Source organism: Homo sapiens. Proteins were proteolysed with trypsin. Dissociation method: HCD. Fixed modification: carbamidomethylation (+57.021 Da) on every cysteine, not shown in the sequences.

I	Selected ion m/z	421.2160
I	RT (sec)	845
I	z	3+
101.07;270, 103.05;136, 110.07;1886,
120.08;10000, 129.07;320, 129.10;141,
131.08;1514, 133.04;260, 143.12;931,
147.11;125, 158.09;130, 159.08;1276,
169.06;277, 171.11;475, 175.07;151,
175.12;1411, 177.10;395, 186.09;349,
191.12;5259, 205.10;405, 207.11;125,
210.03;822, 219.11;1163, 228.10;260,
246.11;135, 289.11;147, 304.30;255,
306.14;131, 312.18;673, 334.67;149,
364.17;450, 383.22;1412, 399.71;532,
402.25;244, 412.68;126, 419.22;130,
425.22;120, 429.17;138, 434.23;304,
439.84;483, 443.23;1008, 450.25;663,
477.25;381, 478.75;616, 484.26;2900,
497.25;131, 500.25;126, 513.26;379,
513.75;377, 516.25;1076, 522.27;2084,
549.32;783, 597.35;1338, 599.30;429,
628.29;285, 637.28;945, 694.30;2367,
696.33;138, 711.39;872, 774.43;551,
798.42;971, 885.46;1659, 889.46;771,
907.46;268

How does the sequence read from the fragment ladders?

Precursor neutral mass is 1260.626 Da (m/z 421.2160, charge state 3+).

y series read C-terminus first; origin at water plus a proton (19.018):
y1 175.12: +156.10 = R
y2 312.18: +137.06 = H
y3 383.22: +71.04 = A
y4 484.26: +101.04 = T
y5 597.35: +113.09 = L/I
y6 711.39: +114.04 = N
y7 798.42: +87.03 = S
y8 885.46: +87.04 = S
Remaining mass between the last y ion and MH+: 376.17 = an unread stretch

Reading the b ions from the N-terminus, with a proton (1.007) as the start:
b2 219.11: +218.10 = perhaps A + F (order unknown)
b3 306.14: +87.03 = S

Across the two ladders, b 306.14 to the complement of y 885.46: 71.04 = A

The steps fix [218.10]SASSNLTAHR, where a mass stands for residues that they leave open. Mass does not tell L from I, so L stands for either.

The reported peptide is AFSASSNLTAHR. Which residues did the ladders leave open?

218.10: AF, 218.106 by calculation
The whole peptide comes to 1260.621 Da, against 1260.626 measured.

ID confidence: 99%
Ion assignments:
110.07  imm. H
120.08  imm. F
131.08  int SA-CO
158.09  y1-NH3
159.08  int SA
175.07  int SS
175.12  y1
191.12  a2
219.11  b2
228.10  int SAS-H2O
246.11  int SAS
289.11  int SSN
306.14  b3
312.18  y2
383.22  y3
399.71  y7++
434.23  y8-H2O++
443.23  y8++
478.75  y9++
484.26  y4
513.26  y10-H2O++
513.75  y10-NH3++
522.27  y10++
597.35  y5
711.39  y6
798.42  y7
885.46  y8